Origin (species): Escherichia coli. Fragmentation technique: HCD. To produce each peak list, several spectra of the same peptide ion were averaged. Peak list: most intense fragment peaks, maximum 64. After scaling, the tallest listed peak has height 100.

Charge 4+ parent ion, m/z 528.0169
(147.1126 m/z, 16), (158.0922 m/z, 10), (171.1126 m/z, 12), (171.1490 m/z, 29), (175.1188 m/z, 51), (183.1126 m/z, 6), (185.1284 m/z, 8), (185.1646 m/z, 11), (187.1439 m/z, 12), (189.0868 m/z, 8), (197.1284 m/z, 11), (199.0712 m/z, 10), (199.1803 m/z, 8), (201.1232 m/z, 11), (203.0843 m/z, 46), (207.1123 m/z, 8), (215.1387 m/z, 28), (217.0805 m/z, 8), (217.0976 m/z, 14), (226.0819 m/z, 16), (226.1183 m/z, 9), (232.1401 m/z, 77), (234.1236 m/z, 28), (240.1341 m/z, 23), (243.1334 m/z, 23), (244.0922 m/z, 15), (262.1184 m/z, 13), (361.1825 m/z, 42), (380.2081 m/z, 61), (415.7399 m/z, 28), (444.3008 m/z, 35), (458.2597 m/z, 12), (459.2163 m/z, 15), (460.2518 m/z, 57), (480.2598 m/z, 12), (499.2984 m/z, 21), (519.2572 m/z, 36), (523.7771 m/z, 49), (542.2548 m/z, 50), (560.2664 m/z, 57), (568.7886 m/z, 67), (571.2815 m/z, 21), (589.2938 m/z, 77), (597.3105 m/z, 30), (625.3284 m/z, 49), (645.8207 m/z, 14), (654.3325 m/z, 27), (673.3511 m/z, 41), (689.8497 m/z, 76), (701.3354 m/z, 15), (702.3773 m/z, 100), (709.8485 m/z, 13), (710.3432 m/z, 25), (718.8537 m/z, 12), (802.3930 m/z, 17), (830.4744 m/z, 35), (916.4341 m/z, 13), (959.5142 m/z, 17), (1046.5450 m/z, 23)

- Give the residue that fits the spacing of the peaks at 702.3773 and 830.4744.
  Measured gap 128.0971 versus residue mass 128.0950: a match to lysine (K).

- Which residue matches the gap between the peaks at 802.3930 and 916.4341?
  The spacing of 114.0411 matches asparagine (N), whose residue mass is 114.0429.

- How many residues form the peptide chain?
  18 residues.

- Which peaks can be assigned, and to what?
  158.0922 = y1-17, 175.1188 = y1, 187.1439 = TL-28 internal, 189.0868 = SE-28 internal, 197.1284 = TL-18 internal, 199.0712 = SE-18 internal, 215.1387 = TL internal, 217.0805 = SE internal, 226.0819 = EN-18 internal, 226.1183 = b2-17, 232.1401 = y2, 234.1236 = NF-28 internal, 243.1334 = LE internal, 244.0922 = EN internal, 262.1184 = NF internal, 361.1825 = y3, 415.7399 = y7(2+), 458.2597 = SEKL internal, 459.2163 = b4, 460.2518 = y4, 480.2598 = y8(2+), 523.7771 = y9(2+), 542.2548 = b5-18, 560.2664 = b5, 571.2815 = y5-18, 589.2938 = y5, 597.3105 = y10(2+), 645.8207 = y11-17(2+), 654.3325 = y11(2+), 673.3511 = b6, 702.3773 = y6, 709.8485 = y12-18(2+), 710.3432 = y12-17(2+), 718.8537 = y12(2+), 802.3930 = b7, 830.4744 = y7, 916.4341 = b8, 959.5142 = y8, 1046.5450 = y9

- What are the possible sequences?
  #1 KNSETLENFSEKLEVEGR, almost certain, 99%

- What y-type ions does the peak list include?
  y1, y2, y3, y4, y5, y6, y7, y8, y9, y10, y11 and y12.